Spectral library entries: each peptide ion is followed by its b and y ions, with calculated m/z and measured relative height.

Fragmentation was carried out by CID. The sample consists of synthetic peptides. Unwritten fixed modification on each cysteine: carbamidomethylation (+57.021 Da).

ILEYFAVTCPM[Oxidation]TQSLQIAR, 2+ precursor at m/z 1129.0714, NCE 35
picco 356.218: 3 [b3+]
picco 359.240: 4 [y3+]
picco 487.299: 9 [y4+]
picco 519.281: 3 [b4+]
picco 600.383: 5 [y5+]
picco 666.350: 5 [b5+]
picco 687.415: 13 [y6+]
picco 737.387: 12 [b6+]
picco 760.882: 1 [y13++]
picco 815.473: 6 [y7+]
picco 836.455: 34 [b7+]
picco 869.934: 4 [y15++]
picco 916.521: 6 [y8+]
picco 937.503: 12 [b8+]
picco 951.466: 8 [y16++]
picco 1015.987: 3 [y17++]
picco 1063.556: 4 [y9+]
picco 1097.534: 43 [b9+]
picco 1160.609: 100 [y10+]
picco 1320.640: 66 [y11+]
picco 1341.622: 4 [b11+]
picco 1421.688: 94 [y12+]
picco 1442.669: 1 [b12+]
picco 1520.756: 25 [y13+]
picco 1570.728: 4 [b13+]
picco 1591.793: 16 [y14+]
picco 1657.760: 3 [b14+]
picco 1738.861: 5 [y15+]
picco 1770.844: 4 [b15+]
picco 1898.903: 4 [b16+]

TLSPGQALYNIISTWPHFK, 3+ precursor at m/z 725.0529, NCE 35
picco 215.139: 67 [b2+]
picco 302.171: 100 [b3+]
picco 528.293: 100 [y4+]
picco 703.367: 33 [y11++]
picco 714.372: 33 [y5+]
picco 887.967: 100 [y15++]
picco 902.452: 100 [y7+]
picco 1015.536: 67 [y8+]

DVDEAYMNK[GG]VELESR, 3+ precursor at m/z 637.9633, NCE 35
picco 215.103: 6 [b2+]
picco 262.151: 6 [y2+]
picco 330.130: 3 [b3+]
picco 366.698: 1 [y6++]
picco 391.194: 7 [y3+]
picco 459.172: 4 [b4+]
picco 487.767: 4 [y7++]
picco 504.278: 16 [y4+]
picco 530.209: 7 [b5+]
picco 544.788: 9 [y8++]
picco 590.751: 15 [b9++]
picco 610.309: 14 [y9++]
picco 633.320: 4 [y5+]
picco 691.840: 26 [y10++]
picco 693.273: 8 [b6+]
picco 704.806: 9 [b11++]
picco 727.359: 17 [y11++]
picco 732.389: 9 [y6+]
picco 761.348: 5 [b12++]
picco 791.880: 15 [y12++]
picco 824.313: 3 [b7+]
picco 825.869: 3 [b13++]
picco 849.394: 100 [y13++]
picco 869.385: 1 [b14++]
picco 1180.494: 3 [b9+]

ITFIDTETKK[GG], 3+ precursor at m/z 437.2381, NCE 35
picco 215.139: 21 [b2+]
picco 245.653: 1 [y3++]
picco 261.156: 6 [y1+]
picco 310.174: 1 [y4++]
picco 360.698: 7 [y5++]
picco 362.207: 1 [b3+]
picco 389.251: 2 [y2+]
picco 418.211: 29 [y6++]
picco 475.292: 9 [b4+]
picco 490.298: 11 [y3+]
picco 525.279: 2 [b9++]
picco 548.288: 100 [y8++]
picco 590.318: 4 [b5+]
picco 598.812: 39 [y9++]
picco 619.341: 6 [y4+]
picco 691.366: 1 [b6+]
picco 720.389: 2 [y5+]
picco 835.416: 6 [y6+]

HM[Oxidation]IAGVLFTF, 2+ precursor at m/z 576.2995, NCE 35
picco 166.086: 4 [y1+]
picco 263.626: 4 [b5++]
picco 267.134: 24 [y2+]
picco 369.702: 2 [b7++]
picco 398.186: 1 [b3+]
picco 414.202: 12 [y3+]
picco 443.236: 18 [b8++]
picco 469.223: 2 [b4+]
picco 493.760: 100 [b9++]
picco 526.244: 1 [b5+]
picco 527.286: 23 [y4+]
picco 625.313: 32 [b6+]
picco 626.355: 8 [y5+]
picco 683.376: 2 [y6+]
picco 738.397: 21 [b7+]
picco 885.465: 35 [b8+]
picco 986.513: 11 [b9+]

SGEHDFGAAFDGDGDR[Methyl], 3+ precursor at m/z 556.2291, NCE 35
picco 189.135: 2 [y1+]
picco 263.598: 12 [b5++]
picco 304.162: 1 [y2+]
picco 324.633: 9 [y6++]
picco 337.132: 2 [b6++]
picco 361.183: 19 [y3+]
picco 365.643: 2 [b7++]
picco 398.167: 60 [y7++]
picco 401.162: 10 [b8++]
picco 433.686: 19 [y8++]
picco 436.680: 60 [b9++]
picco 469.204: 2 [y9++]
picco 476.210: 29 [y4+]
picco 497.715: 3 [y10++]
picco 510.215: 65 [b10++]
picco 526.189: 6 [b5+]
picco 533.231: 99 [y5+]
picco 567.728: 51 [b11++]
picco 571.249: 2 [y11++]
picco 596.239: 15 [b12++]
picco 628.763: 1 [y12++]
picco 648.258: 100 [y6+]
picco 653.752: 26 [b13++]
picco 673.258: 6 [b6+]
picco 682.263: 4 [b14++]
picco 697.292: 2 [y13++]
picco 730.279: 4 [b7+]
picco 739.776: 5 [b15++]
picco 761.813: 4 [y14++]
picco 795.327: 36 [y7+]
picco 801.316: 33 [b8+]
picco 866.364: 6 [y8+]
picco 872.353: 82 [b9+]
picco 1019.422: 7 [b10+]